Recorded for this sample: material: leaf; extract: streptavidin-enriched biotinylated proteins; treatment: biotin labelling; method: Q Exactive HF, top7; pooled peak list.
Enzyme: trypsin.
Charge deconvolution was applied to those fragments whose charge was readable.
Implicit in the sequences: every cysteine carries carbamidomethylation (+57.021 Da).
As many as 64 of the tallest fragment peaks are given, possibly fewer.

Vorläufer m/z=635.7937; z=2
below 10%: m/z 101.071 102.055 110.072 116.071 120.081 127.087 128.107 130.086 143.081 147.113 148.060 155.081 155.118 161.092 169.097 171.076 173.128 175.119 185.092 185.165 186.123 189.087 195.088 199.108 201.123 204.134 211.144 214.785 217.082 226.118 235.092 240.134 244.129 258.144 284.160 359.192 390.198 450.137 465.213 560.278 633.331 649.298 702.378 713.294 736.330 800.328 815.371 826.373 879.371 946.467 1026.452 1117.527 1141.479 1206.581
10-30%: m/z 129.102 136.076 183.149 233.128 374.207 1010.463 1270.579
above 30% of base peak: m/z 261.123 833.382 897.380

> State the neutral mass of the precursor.
That works out to 1269.573 Da: (m/z − 1.00728) × 2.

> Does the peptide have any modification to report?
Yes: oxidation on M7.

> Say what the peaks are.
y(1)-H2O: 129.10
y(1)-NH3: 130.09
imm Y: 136.08
y(1): 147.11
int. ST-CO: 161.09
int. ST-H2O: 171.08
int. PI-CO: 183.15
int. PS: 185.09
y(2)-H2O: 186.12
int. ST: 189.09
y(2): 204.13
int. PI: 211.14
a(2): 233.13
b(2): 261.12
b(3): 374.21
y(4): 465.21
y(6)-CH4SO: 649.30
y(6): 713.29
y(7)-CH4SO: 736.33
y(7): 800.33
y(8)-CH4SO: 833.38
y(8)-H2O: 879.37
y(8): 897.38
y(9)-CH4SO: 946.47
y(9): 1010.46
p: 1270.58

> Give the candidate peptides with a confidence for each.
1. YPIPSTM[+15.9949]CTGK	near certain

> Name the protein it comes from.
Catalase (LOC104241039, A0A1U7Y628, Nicotiana sylvestris), residues 406 to 416 (other genes whose proteins hold it: 3).

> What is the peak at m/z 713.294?
m/z 713.294 represents y(6), namely the last 6 residues (TMCTGK), charge 1+.

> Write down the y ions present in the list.
y1, y2, y4, y6, y7, y8 and y9.

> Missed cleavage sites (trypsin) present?
The peptide contains none.